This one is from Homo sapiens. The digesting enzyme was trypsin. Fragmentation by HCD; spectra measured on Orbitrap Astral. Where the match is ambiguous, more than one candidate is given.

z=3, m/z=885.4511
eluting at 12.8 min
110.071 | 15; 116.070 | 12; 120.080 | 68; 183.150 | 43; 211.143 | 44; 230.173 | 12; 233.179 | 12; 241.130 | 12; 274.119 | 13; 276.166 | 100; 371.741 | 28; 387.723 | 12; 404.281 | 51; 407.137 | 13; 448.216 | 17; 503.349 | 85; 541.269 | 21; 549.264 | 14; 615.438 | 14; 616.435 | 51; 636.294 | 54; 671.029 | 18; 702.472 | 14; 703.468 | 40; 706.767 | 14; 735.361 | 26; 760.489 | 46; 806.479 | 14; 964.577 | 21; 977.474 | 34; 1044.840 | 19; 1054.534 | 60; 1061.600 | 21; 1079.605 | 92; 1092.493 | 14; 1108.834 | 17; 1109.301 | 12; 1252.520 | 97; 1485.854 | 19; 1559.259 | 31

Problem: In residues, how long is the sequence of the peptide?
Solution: Peptide length = 22 residues.

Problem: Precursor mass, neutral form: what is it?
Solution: With 1.00728 as the proton mass, (m/z − 1.00728) × 3 = 2653.331 Da.

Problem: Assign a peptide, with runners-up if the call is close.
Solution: (tmtpro)-VVISGFGDPLIC(cam)DNQVSTGDTR
Confidence: 99%

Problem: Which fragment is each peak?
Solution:
120.08 → Imm-F
183.15 → PL-CO internal
211.14 → PL internal
276.17 → y2
404.28 → b1
448.22 → y4
503.35 → b2
549.26 → y5
616.44 → b3
636.29 → y6
703.47 → b4
735.36 → y7
760.49 → b5
964.58 → b7
977.47 → y9
1061.60 → b8-H2O
1079.61 → b8
1092.49 → y10
1252.52 → y11

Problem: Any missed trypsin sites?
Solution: No missed cleavages.

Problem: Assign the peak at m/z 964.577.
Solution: The annotation at m/z 964.577 is b7, which stands for the first 7 residues (VVISGFG), charge 1+.

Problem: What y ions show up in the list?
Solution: y2, y4, y5, y6, y7, y9, y10 and y11.

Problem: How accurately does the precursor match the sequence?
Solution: m/z (calc) = 885.4520; error = -1.0 ppm.